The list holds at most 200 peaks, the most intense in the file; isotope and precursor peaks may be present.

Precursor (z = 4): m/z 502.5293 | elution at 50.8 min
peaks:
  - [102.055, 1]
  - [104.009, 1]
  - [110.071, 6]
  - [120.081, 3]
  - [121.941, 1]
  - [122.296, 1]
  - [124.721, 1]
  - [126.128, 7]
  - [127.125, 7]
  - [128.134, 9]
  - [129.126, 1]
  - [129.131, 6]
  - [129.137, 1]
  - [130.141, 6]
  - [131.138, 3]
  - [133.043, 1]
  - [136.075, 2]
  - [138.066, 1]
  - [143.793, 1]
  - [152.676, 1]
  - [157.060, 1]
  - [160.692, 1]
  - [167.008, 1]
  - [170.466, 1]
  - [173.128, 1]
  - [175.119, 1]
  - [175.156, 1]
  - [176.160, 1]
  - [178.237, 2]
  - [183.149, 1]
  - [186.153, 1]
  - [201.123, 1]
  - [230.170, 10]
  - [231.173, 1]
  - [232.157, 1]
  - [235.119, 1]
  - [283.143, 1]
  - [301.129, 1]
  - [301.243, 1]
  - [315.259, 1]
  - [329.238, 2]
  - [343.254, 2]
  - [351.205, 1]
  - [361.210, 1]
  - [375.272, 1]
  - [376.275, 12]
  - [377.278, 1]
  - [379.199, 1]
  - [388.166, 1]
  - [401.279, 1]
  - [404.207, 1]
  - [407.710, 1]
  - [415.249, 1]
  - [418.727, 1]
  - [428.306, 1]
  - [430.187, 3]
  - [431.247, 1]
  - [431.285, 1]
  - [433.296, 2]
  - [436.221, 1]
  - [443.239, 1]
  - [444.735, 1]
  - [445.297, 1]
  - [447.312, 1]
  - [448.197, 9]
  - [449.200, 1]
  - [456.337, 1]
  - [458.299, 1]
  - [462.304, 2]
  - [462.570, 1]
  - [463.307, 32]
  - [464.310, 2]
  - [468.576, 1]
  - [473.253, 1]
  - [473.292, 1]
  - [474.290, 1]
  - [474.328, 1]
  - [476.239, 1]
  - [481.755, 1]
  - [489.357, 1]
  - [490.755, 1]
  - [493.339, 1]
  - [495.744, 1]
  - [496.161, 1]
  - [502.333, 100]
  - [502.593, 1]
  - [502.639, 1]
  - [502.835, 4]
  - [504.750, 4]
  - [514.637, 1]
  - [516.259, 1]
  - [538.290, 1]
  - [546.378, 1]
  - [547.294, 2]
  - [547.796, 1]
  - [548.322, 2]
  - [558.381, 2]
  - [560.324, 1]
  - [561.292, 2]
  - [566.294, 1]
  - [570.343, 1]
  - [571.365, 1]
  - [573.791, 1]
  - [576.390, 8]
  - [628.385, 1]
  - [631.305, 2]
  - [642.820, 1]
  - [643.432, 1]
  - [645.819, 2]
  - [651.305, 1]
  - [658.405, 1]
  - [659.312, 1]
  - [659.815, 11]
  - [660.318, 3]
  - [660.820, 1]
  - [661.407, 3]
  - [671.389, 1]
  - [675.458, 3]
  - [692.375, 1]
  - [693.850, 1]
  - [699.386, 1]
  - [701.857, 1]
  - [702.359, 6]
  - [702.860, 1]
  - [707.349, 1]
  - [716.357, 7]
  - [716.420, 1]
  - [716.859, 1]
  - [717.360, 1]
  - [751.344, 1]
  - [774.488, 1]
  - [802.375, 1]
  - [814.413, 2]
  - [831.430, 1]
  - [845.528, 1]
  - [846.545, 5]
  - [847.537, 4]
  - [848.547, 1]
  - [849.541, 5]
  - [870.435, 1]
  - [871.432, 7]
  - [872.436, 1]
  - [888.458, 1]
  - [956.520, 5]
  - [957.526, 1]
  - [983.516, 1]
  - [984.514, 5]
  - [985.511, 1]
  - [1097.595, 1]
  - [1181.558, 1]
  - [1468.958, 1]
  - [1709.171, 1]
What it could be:
* FYHPDK(+229.16)EDGLLSK(+229.16), probability 99%
Modifications: a TMT 6/10/11-plex tag on K6 and a TMT 6/10/11-plex tag on K13
Formula: C87[13C]8H145N19[15N]2O26
Calculated monoisotopic mass: 2006.0879 Da
Intensity explained: 44%
Backbone bonds with an ion: 7 of 12
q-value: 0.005
Taxon: Felis catus
Measured neutral mass: 2006.088 Da
Ions assigned: E immonium at 102.055, H immonium at 110.071, F immonium at 120.081, reporter ion at 126.128, reporter ion at 127.125, reporter ion at 128.134, reporter ion at 129.126, reporter ion at 129.131, reporter ion at 129.137, reporter ion at 130.141, reporter ion at 131.138, Y immonium at 136.075, internal LS-28 at 173.128, internal LS at 201.123, tag ion at 230.170, tag ion+i at 231.173, y2(2+) at 232.157, internal HP at 235.119, a2 at 283.143, internal YH at 301.129, y1 at 376.275, y1+i at 377.278, b3-18 at 430.187, y2-18 at 445.297, b3 at 448.197, b3+i at 449.200, y2 at 463.307, y2+i at 464.310, internal DK(+229.16) at 473.292, y3-18 at 558.381, internal PDK(+229.16) at 570.343, b7(2+) at 573.791, y3 at 576.390, b8(2+) at 631.305, b9-17(2+) at 651.305, b9(2+) at 659.815, b9(2+)+i at 660.318, b9(2+)+2i at 660.820, internal PDK(+229.16)E at 699.386, b10-18(2+) at 707.349, b10(2+) at 716.357, b10(2+)+i at 716.859, internal DK(+229.16)ED at 717.360, internal PDK(+229.16)ED at 814.413, internal PDK(+229.16)EDG at 871.432, internal PDK(+229.16)EDG+i at 872.436

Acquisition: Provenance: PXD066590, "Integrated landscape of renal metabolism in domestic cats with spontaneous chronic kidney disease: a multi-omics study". Sampled organism(s): Felis catus. Sample details: material: kidney medulla. The protease used was trypsin. MS/MS acquired on Orbitrap Fusion Lumos.